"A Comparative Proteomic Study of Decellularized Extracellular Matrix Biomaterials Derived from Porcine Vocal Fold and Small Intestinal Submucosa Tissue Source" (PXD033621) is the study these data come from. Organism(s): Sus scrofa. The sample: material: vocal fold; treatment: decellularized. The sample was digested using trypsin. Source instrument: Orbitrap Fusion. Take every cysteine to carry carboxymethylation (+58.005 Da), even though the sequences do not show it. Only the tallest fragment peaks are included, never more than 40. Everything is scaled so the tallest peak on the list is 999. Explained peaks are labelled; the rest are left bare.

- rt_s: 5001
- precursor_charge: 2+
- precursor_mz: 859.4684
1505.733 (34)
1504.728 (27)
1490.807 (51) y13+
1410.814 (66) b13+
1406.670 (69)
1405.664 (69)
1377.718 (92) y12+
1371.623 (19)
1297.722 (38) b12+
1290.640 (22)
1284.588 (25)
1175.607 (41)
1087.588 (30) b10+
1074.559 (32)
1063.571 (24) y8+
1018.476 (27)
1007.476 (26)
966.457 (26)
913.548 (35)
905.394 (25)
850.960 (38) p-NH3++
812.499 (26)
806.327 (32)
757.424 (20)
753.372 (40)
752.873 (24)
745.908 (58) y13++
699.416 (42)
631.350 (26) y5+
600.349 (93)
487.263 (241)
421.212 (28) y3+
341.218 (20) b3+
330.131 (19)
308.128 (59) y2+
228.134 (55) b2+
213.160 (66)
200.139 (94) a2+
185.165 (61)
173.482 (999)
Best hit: NILGGTVFREPIICK (90%)
Elemental formula: C77H128N20O22S | Explained intensity: 24% | Observed mass: 1716.922 Da